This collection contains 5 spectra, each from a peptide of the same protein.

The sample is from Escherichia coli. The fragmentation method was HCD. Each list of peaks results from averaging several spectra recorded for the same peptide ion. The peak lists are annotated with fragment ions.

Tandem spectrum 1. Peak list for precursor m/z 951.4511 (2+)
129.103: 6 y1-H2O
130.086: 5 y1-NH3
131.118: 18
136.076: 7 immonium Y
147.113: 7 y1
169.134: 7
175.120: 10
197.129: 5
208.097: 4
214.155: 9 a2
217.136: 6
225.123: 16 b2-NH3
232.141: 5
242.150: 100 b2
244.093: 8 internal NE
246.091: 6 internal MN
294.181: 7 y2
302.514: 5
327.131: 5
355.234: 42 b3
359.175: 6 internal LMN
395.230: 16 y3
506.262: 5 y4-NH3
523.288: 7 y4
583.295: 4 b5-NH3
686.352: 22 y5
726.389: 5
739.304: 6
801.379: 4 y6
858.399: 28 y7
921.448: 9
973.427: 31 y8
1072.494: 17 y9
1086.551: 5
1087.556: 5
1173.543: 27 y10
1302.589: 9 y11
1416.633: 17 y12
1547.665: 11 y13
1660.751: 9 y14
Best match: IQLMNETVDGDYQTFK, 99%

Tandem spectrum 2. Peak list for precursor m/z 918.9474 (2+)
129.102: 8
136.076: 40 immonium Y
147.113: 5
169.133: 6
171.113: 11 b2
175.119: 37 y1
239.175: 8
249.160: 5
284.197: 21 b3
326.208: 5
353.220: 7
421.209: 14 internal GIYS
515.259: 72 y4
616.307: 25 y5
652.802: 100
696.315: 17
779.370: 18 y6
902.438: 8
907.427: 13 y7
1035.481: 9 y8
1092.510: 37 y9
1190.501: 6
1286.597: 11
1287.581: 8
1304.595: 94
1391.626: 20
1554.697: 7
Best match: IGIYSPNGQQYTPQDR, 99%

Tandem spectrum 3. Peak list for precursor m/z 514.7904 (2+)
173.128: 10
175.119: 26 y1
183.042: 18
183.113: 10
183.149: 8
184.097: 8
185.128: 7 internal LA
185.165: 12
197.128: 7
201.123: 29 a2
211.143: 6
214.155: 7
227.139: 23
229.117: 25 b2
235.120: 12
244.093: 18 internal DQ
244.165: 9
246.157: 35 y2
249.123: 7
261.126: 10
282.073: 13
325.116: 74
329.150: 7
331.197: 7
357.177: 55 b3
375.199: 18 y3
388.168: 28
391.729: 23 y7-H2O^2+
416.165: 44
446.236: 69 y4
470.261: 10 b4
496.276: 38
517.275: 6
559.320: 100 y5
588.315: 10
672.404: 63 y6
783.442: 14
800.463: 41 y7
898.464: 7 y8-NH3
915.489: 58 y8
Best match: IDQLLAEAR, 99%

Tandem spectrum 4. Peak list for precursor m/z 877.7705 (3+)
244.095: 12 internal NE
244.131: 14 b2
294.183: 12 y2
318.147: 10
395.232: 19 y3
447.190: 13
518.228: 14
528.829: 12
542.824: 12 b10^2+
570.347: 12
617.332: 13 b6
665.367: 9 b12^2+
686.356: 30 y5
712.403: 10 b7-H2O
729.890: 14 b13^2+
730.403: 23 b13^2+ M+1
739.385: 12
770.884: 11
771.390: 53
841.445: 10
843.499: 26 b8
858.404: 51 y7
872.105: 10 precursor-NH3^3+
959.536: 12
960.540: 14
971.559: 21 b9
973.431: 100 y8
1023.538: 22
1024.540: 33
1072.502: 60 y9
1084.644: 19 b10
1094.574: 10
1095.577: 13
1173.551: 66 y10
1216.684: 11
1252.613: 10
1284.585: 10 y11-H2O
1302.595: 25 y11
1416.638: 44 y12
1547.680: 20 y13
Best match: KDTSGKLIQLMNETVDGDYQTFK, 99%

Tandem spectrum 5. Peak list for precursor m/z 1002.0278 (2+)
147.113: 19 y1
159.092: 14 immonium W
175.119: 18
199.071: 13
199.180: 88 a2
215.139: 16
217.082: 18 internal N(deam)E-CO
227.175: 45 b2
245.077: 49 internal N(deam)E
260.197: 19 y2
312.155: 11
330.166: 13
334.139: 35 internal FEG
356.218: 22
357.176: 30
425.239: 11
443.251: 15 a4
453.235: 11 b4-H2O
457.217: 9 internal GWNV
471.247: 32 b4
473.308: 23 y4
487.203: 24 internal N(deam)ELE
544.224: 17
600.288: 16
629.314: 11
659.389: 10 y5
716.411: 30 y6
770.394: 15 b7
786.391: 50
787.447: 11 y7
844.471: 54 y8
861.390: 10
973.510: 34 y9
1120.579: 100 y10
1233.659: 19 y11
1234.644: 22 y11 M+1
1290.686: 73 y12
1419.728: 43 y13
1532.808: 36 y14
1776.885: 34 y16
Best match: IIN(deam)ELEGIFEGAGWNVIK, 99%

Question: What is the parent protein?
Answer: Pyruvate dehydrogenase E1 component (aceE, P0AFG8).

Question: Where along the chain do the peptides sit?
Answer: IDQLLAEAR (37-45), IINELEGIFEGAGWNVIK (275-292), KDTSGKLIQLMNETVDGDYQTFK (305-327), IQLMNETVDGDYQTFK (312-327), IGIYSPNGQQYTPQDR (536-551).

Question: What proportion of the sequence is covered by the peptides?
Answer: The covered part amounts to 66 of 887 residues (7%).